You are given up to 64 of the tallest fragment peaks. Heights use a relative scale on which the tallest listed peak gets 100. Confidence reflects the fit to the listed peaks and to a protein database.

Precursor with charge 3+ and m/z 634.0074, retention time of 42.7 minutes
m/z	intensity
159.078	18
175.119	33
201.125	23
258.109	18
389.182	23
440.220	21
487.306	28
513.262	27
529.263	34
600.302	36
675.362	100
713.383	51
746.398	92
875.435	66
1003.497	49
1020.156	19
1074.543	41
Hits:
1) ISAADIAAIAQEAGMQAIR (0.99)
Modifications: none
Precursor error: +6.3 ppm
Cleavages seen: 9 of 18
Fragment matches:
159.078	18	internal-SA
175.119	33	y1
201.125	23	b2
258.109	18	internal-QE
389.182	23	?
440.220	21	b5-18
487.306	28	y4
513.262	27	?
529.263	34	y10-17^2+
600.302	36	?
675.362	100	y6
713.383	51	b8
746.398	92	y7
875.435	66	y8
1003.497	49	y9
1020.156	19	?
1074.543	41	y10

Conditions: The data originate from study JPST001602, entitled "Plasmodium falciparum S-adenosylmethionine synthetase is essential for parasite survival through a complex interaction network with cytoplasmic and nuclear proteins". The study characterises S-adenosylmethionine synthetase (PfSAMS) of Plasmodium falciparum with a conditional knockdown and proximity-dependent biotin identification (BioID). Parasite lines expressing PfSAMS fused to GFP-BirA were biotin-labelled, and biotinylated proteins from schizonts or gametocytes were enriched on streptavidin and compared with controls to define the PfSAMS interaction network. Digestion protease: trypsin. Ion dissociation was performed by HCD.